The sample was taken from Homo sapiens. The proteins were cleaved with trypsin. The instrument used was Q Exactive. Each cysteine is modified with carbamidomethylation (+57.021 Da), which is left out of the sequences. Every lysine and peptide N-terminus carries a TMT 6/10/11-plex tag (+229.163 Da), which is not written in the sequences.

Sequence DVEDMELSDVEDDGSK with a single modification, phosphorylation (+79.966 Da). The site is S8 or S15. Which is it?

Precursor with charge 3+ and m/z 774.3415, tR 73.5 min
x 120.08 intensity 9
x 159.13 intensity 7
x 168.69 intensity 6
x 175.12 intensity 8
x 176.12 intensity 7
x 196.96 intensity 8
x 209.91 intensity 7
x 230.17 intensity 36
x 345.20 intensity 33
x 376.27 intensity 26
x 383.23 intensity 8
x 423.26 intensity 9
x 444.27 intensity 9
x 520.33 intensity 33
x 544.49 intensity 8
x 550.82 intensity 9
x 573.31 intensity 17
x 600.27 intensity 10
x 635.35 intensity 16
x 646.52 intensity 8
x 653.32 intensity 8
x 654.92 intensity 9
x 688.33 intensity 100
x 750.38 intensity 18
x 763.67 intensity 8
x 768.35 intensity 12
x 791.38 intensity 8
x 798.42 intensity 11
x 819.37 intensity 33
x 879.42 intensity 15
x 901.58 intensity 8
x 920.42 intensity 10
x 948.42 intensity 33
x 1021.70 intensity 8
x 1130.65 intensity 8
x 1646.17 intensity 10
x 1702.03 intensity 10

Judged by y3 at 520.33, y4 at 635.35 and y5 at 750.38, the fit is to S8 and not to S15. Modification site S8, peptide DVEDMELS[Phospho]DVEDDGSK.

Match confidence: very strong
Labelled peaks:
mz,ion
230.17,tag ion
345.20,b1
376.27,y1
444.27,b2
520.33,y3
573.31,b3
635.35,y4
688.33,b4
750.38,y5
791.38,a5
819.37,b5
879.42,y6
920.42,a6
948.42,b6